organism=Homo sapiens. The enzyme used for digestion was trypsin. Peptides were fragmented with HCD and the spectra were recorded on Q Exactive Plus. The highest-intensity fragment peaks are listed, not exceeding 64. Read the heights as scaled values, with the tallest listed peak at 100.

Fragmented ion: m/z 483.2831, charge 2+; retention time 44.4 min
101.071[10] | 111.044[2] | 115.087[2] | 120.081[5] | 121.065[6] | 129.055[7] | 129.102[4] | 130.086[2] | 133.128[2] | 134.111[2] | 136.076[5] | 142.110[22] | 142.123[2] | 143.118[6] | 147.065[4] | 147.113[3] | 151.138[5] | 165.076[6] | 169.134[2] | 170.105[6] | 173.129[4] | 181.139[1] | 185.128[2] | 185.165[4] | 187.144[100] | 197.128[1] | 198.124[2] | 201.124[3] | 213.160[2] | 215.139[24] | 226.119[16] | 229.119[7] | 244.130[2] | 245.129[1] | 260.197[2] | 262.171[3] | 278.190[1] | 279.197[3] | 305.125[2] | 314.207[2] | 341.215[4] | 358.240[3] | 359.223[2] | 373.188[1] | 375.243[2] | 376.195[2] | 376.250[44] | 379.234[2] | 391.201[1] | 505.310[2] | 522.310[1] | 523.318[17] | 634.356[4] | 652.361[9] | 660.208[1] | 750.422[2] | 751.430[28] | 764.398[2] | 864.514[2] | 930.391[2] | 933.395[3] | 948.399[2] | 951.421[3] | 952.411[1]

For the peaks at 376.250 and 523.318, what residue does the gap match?
Measured gap 147.068 versus residue mass 147.068: a match to phenylalanine (F).

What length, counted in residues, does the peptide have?
A total of 8 residues.

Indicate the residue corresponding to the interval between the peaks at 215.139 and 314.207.
The gap amounts to 99.068; the matching residue is valine (V) at residue mass 99.068.

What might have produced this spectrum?
TLVEFPQK[Label:2H(4)]
Posterior probability: 0.99

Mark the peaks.
151.138 y1
279.197 y2
376.250 y3
523.318 y4
652.361 y5
751.430 y6
864.514 y7
215.139 b2
314.207 b3
133.128 y1-H2O
134.111 y1-NH3
262.171 y2-NH3
358.240 y3-H2O
359.223 y3-NH3
505.310 y4-H2O
634.356 y5-H2O
197.128 b2-H2O
187.144 a2
185.165 internal LV-CO
198.124 internal PQ-CO
201.124 internal VE-CO
213.160 internal LV
226.119 internal PQ
229.119 internal VE
245.129 internal FP
373.188 internal FPQ
101.071 Imm-Q
120.081 Imm-F

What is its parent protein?
Isoform 2 of NADH dehydrogenase [ubiquinone] flavoprotein 3, mitochondrial (NDUFV3, P56181-2), residues 120 to 127.